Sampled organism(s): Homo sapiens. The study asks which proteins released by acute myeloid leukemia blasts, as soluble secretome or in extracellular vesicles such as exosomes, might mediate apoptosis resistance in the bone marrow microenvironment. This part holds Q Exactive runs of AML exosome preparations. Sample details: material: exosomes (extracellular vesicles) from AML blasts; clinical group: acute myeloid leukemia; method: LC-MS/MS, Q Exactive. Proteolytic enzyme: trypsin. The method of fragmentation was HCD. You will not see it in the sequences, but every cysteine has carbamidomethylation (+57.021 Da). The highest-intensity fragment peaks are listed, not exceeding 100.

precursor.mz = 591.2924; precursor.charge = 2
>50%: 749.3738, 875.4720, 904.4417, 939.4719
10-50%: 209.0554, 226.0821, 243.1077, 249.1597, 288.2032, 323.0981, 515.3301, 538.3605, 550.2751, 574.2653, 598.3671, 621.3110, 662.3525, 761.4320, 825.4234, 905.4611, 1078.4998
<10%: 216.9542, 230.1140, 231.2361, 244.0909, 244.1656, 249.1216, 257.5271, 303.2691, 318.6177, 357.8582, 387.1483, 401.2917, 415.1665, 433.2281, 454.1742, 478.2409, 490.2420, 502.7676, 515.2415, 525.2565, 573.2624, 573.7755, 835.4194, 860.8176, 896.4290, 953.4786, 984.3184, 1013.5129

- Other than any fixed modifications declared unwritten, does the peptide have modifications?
  Yes, namely oxidation on M5.

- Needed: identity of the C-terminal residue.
  Arginine, R.

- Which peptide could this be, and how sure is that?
  NQNYM[+15.9949]NILR [0.99]

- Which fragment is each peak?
  b2-17 226.0821, b2 243.1077, y2 288.2032, y3 401.2917, y4 515.3301, y5-64 598.3671, y5 662.3525, y6-64 761.4320, y6 825.4234, y7-64 875.4720, y7 939.4719

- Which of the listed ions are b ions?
  b2.

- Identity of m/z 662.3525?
  The peak at m/z 662.3525 belongs to y5, i.e. the last 5 residues (MNILR), charge 1+.

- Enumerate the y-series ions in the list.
  y2, y3, y4, y5, y6 and y7.